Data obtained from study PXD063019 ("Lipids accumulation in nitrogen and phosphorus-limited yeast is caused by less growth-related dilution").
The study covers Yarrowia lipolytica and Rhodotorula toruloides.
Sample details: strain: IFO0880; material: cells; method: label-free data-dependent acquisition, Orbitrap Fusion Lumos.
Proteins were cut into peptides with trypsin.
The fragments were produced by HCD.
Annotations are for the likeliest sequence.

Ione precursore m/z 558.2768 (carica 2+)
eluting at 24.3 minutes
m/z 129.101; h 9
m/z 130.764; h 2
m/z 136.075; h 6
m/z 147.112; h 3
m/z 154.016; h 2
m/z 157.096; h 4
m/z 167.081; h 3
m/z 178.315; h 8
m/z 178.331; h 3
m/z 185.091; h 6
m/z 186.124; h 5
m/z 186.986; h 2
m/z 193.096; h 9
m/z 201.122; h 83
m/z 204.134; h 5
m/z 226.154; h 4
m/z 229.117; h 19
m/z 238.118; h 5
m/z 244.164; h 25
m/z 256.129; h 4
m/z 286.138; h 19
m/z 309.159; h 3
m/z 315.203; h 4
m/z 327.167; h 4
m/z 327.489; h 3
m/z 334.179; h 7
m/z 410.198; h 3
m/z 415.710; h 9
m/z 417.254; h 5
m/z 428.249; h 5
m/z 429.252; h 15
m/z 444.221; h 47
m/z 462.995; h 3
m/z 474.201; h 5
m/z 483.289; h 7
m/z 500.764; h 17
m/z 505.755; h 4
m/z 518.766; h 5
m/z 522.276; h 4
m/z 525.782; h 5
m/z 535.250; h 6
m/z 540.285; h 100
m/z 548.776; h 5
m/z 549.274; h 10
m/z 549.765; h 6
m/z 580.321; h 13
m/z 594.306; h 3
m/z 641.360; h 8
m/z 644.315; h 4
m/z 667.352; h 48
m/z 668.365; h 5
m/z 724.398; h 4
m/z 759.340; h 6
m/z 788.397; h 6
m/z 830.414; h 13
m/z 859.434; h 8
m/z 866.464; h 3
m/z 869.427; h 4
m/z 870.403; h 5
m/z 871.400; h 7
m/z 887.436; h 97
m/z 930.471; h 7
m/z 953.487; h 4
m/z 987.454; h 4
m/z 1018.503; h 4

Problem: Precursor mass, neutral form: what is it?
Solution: By the relation M = (m/z − 1.00728) × 2, M is 1114.539 Da.

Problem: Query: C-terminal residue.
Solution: Lysine, K.

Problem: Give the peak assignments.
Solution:
- y1 +K, 147.112
- y3 +NR, 417.254
- y4 +Y, 580.321
- y5 +S, 667.352
- y5++, 334.179
- y6 +Y, 830.414
- y6++, 415.710
- y7 +G, 887.436
- y7++, 444.221
- y8++ +I, 500.764
- b2 +DI, 229.117
- b3 +G, 286.138
- y1-H2O, 129.101
- y7-H2O, 869.427
- y7-NH3, 870.403
- a2, 201.122
- p-H2O++, 549.274
- p-NH3++, 549.765
- Y immonium, 136.075

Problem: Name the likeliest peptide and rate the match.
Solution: DIGYSYNRK (confidence 0.99)
Further peaks fit a co-eluting peptide: PSAAM[+15.9949]SAPAAPK (2+, m/z 557.78): b2 185.091, y2 244.164, b3 256.129, y3 315.203, b4 327.167, b5 474.201, y5 483.289, y7 641.360, y8 788.397, y9 859.434, b10 871.400, y10 930.471